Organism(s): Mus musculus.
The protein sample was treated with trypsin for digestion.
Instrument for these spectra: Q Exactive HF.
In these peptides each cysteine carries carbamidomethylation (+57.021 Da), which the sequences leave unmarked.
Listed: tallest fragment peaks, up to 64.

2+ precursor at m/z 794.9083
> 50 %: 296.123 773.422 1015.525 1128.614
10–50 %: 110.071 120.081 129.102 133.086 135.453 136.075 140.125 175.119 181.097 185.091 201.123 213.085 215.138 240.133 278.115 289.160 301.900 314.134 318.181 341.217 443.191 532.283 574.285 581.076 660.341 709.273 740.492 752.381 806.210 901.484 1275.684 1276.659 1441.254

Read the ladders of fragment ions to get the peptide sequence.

Precursor neutral mass is 1587.802 Da (m/z 794.9083, charge state 2+).

y series, C-terminal end first, starting from the mass of water plus a proton (19.018):
y1 175.119: +156.101 = R
y2 289.160: +114.041 = N
y(n) 532.283: +243.123 = a mass that would fit D + K, or R + S
y(n) 660.341: +128.058 = Q
y(n) 773.422: +113.081 = L/I
y(n) 901.484: +128.062 = Q
y(n) 1015.525: +114.041 = N
y(n) 1128.614: +113.089 = L/I
y(n) 1275.684: +147.070 = F
Last y ion to whole peptide (MH+): 313.13 = a gap (residues unknown)

b ions: N-terminus first, starting mass one proton (1.007):
b2 213.085: +212.078 = a mass that would fit D + P
b3 314.134: +101.049 = T
b5 574.285: +260.151 = a mass that would fit F + L/I

These singly charged ions give only part of the sequence: [gap 212.078]TFLNQLQ[gap 243.123]NR. L stands for leucine or isoleucine, which have the same mass.

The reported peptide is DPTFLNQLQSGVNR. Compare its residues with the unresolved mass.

The gap of 212.078 is DP, calculated 212.080.
The gap of 243.123 is SGV, calculated 243.122.
The peptide's calculated mass is 1587.801 Da.

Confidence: 99%
Annotated peaks: y1+ (175.119), y2+ (289.160), y5+ (532.283), y6+ (660.341), y7+ (773.422), y8+ (901.484), y9+ (1015.525), y10+ (1128.614), y11+ (1275.684), b2+ (213.085), b3+ (314.134), b5+ (574.285), b3-H2O+ (296.123), b4-H2O+ (443.191), a2+ (185.091), immonium F (120.081)